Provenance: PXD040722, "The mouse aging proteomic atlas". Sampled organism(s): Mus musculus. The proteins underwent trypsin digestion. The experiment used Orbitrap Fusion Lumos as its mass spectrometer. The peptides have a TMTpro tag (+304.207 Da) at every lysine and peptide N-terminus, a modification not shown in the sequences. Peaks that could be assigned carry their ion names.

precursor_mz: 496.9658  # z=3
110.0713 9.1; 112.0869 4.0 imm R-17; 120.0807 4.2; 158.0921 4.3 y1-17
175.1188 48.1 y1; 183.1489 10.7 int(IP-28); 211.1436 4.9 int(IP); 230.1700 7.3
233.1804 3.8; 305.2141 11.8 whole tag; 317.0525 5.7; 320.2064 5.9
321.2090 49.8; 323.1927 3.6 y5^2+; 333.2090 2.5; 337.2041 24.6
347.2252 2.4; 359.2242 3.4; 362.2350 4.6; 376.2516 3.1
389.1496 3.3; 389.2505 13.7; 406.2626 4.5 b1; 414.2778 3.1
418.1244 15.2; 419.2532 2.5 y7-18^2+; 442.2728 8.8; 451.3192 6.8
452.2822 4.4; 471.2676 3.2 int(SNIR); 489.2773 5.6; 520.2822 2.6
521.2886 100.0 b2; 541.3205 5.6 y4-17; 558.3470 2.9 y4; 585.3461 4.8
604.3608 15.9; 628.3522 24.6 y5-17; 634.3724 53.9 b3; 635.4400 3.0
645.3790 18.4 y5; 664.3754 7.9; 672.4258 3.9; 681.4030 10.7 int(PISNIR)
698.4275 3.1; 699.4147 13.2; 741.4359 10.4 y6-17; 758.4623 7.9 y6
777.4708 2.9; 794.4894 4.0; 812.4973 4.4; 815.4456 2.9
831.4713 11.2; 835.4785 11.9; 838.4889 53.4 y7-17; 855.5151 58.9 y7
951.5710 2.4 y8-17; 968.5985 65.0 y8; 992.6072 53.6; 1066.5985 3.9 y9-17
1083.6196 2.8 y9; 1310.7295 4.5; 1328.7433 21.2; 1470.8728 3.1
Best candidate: TDIPISNIRR (high, 99%)
Theoretical neutral mass: 1487.8745 Da | Explained intensity: 59% | Bonds covered: 7 of 9 | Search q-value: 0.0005 | Order not fixed by the main ion series: N7-R9